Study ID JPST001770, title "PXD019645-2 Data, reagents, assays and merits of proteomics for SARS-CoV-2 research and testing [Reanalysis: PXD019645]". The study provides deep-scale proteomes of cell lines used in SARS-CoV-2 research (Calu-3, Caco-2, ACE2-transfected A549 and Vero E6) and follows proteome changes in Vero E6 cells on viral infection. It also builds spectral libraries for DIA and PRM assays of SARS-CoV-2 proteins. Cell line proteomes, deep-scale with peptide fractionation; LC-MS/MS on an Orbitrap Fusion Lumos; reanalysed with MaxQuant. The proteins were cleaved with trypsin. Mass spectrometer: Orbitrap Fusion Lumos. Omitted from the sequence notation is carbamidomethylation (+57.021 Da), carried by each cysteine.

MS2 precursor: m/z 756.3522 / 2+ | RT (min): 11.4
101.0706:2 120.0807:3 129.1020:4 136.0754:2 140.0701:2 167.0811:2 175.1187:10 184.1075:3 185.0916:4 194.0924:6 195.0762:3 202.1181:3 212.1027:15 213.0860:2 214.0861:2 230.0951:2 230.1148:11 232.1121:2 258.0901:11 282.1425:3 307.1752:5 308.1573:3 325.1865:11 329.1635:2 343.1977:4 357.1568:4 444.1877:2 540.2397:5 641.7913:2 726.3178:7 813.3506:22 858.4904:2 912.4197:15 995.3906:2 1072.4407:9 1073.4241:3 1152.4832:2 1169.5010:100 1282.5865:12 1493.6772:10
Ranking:
1. QTLPCVSWSYDR (prob. 99%)
Mods: only the fixed ones
Elemental formula: C66H98N18O21S
Precursor neutral mass: 1510.690 Da
Annotation: 101.07 a1, 136.08 immonium Y, 175.12 y1, 202.12 a2, 212.10 b2-H2O, 213.09 b2-NH3, 230.10 internal PC-CO, 230.11 b2, 258.09 internal PC, 325.19 b3-H2O, 343.20 b3, 357.16 internal PCV, 444.19 internal PCVS, 540.24 y4, 641.79 y10++, 726.32 y5, 813.35 y6, 912.42 y7, 1072.44 y8, 1152.48 y9-NH3, 1169.50 y9, 1282.59 y10